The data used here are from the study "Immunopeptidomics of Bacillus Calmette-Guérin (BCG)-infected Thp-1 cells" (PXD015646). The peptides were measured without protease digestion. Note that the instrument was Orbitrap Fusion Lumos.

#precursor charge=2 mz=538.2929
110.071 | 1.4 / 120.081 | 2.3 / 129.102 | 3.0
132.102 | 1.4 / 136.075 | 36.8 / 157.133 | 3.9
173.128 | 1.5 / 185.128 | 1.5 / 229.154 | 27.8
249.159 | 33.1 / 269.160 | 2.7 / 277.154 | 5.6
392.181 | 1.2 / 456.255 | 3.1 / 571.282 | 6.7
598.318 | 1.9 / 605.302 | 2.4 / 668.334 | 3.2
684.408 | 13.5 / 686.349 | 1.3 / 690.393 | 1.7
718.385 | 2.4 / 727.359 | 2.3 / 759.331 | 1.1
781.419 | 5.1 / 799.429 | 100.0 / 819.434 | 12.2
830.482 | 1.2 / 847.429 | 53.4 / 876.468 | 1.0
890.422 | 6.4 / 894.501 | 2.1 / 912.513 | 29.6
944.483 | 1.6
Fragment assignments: 132.102 = y1; 229.154 = y2; 684.408 = y6; 799.429 = y7; 912.513 = y8; 277.154 = b2; 392.181 = b3; 605.302 = b5; 718.385 = b6; 847.429 = b7; 944.483 = b8; 781.419 = y7-H2O; 894.501 = y8-H2O; 249.159 = a2; 690.393 = a6; 819.434 = a7; 456.255 = internal GRLE; 136.075 = Y immonium
Rank 1: YLDGRLEPL (99%)
Elemental formula: C49H78N12O15
Mass error: +0.3 ppm
Share of listed intensity explained: 89%
Bond coverage: 7 of 8
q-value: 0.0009
Observed mass: 1074.571 Da